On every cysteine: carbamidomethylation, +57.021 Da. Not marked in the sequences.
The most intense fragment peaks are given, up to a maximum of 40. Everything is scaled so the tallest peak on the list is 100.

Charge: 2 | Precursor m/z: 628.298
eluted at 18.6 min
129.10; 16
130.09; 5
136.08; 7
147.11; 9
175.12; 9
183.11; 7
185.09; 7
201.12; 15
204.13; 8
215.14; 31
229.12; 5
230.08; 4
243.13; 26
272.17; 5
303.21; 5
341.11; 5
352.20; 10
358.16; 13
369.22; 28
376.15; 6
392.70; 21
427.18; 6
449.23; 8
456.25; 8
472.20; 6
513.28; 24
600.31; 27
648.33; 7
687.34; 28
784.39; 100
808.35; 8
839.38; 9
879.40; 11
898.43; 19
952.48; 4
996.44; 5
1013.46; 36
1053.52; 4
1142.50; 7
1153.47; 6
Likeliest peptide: LEDNPSSGSPPR (high, 99%)
Mods: none
Calculated monoisotopic mass: 1254.5840 Da
Intensity explained: 73%
Bonds covered: 11 of 11
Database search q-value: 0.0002
Taxon: Homo sapiens
Observed mass: 1254.581 Da
Order not fixed by the main ion series: none
Peak identities: y1 175.12 | internal-PS 185.09 | a2 215.14 | internal-DN 230.08 | b2 243.13 | y2 272.17 | y3-NH3 352.20 | b3 358.16 | y3 369.22 | y8^2 392.70 | y4 456.25 | b4 472.20 | y5 513.28 | y6 600.31 | y7 687.34 | y8 784.39 | y9 898.43 | y10-NH3 996.44 | y10 1013.46 | y11 1142.50

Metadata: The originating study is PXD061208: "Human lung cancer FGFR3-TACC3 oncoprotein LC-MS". The specimen is from Homo sapiens. The study looks for interaction partners that may mediate oncogenesis driven by the FGFR3-TACC3 fusion in lung cancer. FLAG immunoprecipitates from A549 cells expressing FGFR3 or one of two FGFR3-TACC3 fusion variants (FTS, FTL) were analysed by label-free quantitative proteomics. Conditions of this sample: strain: A549; material: cell lysate immunoprecipitate; genotype: FGFR3 overexpression; extract: anti-FLAG immunoprecipitation. Cleaved with trypsin. Instrument used: Orbitrap Exploris 480. Fragmentation used: HCD.